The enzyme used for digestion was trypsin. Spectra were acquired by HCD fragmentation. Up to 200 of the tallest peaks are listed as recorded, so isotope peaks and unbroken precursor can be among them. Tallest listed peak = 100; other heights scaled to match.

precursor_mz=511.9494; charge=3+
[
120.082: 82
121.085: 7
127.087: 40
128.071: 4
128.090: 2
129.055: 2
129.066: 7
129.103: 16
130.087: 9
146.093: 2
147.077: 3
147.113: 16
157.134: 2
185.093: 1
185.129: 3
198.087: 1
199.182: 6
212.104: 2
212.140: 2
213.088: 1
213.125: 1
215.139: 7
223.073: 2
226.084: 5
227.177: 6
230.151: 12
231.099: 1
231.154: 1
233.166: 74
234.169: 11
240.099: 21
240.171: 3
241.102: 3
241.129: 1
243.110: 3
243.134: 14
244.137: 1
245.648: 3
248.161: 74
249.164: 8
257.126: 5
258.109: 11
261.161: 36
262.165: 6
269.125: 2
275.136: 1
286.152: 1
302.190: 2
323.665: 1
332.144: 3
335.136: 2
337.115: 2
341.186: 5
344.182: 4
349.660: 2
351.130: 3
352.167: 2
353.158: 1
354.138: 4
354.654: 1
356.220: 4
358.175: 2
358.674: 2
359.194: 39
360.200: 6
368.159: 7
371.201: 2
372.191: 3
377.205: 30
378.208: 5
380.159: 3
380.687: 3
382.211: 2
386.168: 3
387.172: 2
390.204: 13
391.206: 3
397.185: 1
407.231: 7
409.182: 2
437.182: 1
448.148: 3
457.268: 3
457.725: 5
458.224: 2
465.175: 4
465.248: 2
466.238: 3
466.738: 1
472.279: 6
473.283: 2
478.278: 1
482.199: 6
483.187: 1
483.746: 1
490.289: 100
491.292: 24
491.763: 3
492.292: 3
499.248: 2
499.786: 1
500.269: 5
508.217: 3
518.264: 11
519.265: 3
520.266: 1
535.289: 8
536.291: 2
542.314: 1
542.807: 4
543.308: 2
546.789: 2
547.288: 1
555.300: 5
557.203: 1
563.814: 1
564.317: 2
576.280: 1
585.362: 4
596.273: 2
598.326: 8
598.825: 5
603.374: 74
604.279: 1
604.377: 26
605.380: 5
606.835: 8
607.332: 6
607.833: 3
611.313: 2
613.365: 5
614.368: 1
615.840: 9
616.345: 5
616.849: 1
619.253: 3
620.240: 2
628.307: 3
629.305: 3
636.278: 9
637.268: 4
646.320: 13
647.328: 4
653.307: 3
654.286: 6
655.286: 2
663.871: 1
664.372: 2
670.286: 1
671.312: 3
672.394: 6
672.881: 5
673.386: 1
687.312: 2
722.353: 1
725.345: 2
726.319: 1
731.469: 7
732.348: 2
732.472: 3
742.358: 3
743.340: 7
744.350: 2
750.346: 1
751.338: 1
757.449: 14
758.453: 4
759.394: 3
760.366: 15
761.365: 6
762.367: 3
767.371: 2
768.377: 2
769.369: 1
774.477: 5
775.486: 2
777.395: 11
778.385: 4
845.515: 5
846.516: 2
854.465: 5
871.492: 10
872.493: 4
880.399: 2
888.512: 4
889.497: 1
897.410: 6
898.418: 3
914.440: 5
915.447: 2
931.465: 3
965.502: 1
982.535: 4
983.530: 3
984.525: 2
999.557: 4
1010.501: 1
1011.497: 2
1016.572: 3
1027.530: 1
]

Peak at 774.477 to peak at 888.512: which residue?
A residue mass of 114.043, that of asparagine (N), matches the observed gap of 114.035.

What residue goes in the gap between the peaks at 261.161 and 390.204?
The spacing of 129.043 matches glutamate (E), whose residue mass is 129.043.

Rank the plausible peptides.
FLEQQNK[+43.0058]LLETK [very strong, 99%]

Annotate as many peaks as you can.
Imm-F 120.082 | Imm-F iso1 121.085 | y1-H2O 129.103 | y1-NH3 130.087 | y1 147.113 | int(LL-CO) 199.182 | int(ET-H2O) 213.088 | int(LE-CO) 215.139 | int(LL) 227.177 | y2-H2O 230.151 | int(ET) 231.099 | y2-H2O iso1 231.154 | a2 233.166 | a2 iso1 234.169 | int(EQ-H2O) 240.099 | int(EQ-H2O) iso1 241.102 | int(QN) 243.110 | int(LE) 243.134 | int(LE) iso1 244.137 | y4^2 245.648 | y2 248.161 | y2 iso1 249.164 | int(QQ) 257.126 | int(EQ) 258.109 | b2 261.161 | b2 iso1 262.165 | int(NK[+43.0058]) 286.152 | y5^2 302.190 | int(LET) 344.182 | int(LLE) 356.220 | y3-H2O 359.194 | y3-H2O iso1 360.200 | int(EQQ-H2O) 368.159 | b3-H2O 372.191 | y3 377.205 | y3 iso1 378.208 | int(EQQ) 386.168 | b3 390.204 | b3 iso1 391.206 | int(LLET) 457.268 | b7-NH3^2 457.725 | b7-NH3^2 iso1 458.224 | b7^2 466.238 | b7^2 iso1 466.738 | y4-H2O 472.279 | y4-H2O iso1 473.283 | y4 490.289 | y4 iso1 491.292 | y4 iso2 492.292 | y8-H2O^2 499.786 | b4 518.264 | b4 iso1 519.265 | b4 iso2 520.266 | y9-H2O^2 563.814 | y5-H2O 585.362 | y5 603.374 | y5 iso1 604.377 | y5 iso2 605.380 | b5-H2O 628.307 | b5 646.320 | b5 iso1 647.328 | b6-H2O 742.358 | b6-NH3 743.340 | b6-NH3 iso1 744.350 | y6-NH3 757.449 | y6-NH3 iso1 758.453 | b6 760.366 | b6 iso1 761.365 | b6 iso2 762.367 | y6 774.477 | y6 iso1 775.486 | y7-NH3 871.492 | y7-NH3 iso1 872.493 | y7 888.512 | b7-NH3 914.440 | b7-NH3 iso1 915.447 | b7 931.465 | y8-NH3 999.557 | y8 1016.572 | b8-NH3 1027.530

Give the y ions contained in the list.
y1, y2, y3, y4, y5, y6, y7 and y8.

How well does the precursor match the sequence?
Calc. m/z 511.9472, error +4.2 ppm.